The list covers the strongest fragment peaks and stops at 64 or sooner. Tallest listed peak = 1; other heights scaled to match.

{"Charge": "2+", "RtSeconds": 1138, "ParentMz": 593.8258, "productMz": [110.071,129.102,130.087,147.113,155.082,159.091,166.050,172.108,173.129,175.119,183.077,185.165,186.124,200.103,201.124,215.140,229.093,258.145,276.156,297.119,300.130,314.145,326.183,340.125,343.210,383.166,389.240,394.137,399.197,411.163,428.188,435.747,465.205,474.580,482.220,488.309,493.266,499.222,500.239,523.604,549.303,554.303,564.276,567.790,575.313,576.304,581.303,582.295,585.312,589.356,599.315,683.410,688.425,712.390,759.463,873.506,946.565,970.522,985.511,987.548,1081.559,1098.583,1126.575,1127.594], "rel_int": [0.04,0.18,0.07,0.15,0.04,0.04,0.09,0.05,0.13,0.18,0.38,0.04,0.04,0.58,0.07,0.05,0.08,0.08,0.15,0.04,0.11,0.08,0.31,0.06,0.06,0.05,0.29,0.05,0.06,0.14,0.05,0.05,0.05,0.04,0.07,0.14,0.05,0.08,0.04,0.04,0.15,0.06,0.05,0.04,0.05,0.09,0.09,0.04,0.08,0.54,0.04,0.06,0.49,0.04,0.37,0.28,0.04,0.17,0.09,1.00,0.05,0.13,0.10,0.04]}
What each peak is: 147.113 -> y1 +K, 276.156 -> y2 +E, 389.240 -> y3 +L, 488.309 -> y4 +V, 589.356 -> y5 +T, 688.425 -> y6 +V, 759.463 -> y7 +A, 873.506 -> y8 +N, 987.548 -> y9 +N, 200.103 -> b2 +AQ, 314.145 -> b3 +N, 428.188 -> b4 +N, 499.222 -> b5 +A, 129.102 -> y1-H2O, 130.087 -> y1-NH3, 258.145 -> y2-H2O, 970.522 -> y9-NH3, 1098.583 -> y10-NH3, 549.303 -> y10-H2O²⁺, 183.077 -> b2-NH3, 297.119 -> b3-NH3, 411.163 -> b4-NH3, 172.108 -> a2, 585.312 -> p-NH3²⁺, 173.129 -> internal VT-CO, 201.124 -> internal VT, 229.093 -> internal NN, 300.130 -> internal NNA, 399.197 -> internal NNAV
Suggested sequence: AQNNAVTVLEK
Estimated probability: 99%
Modified residues: none | Formula: C50H87N15O18 | Calculated mass: 1185.6354 Da | Mass error: +1.4 ppm | Share of listed intensity explained: 73% | Taxon: Cellulophaga lytica | Order not shown by the fragments: A1-Q2

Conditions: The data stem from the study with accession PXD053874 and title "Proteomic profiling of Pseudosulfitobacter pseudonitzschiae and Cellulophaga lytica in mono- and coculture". Species listed for the study: Cellulophaga lytica and Pseudosulfitobacter pseudonitzschiae. Protease for the digest: trypsin. Mass spectrometer: Orbitrap Exploris 480. Fragmentation method: HCD.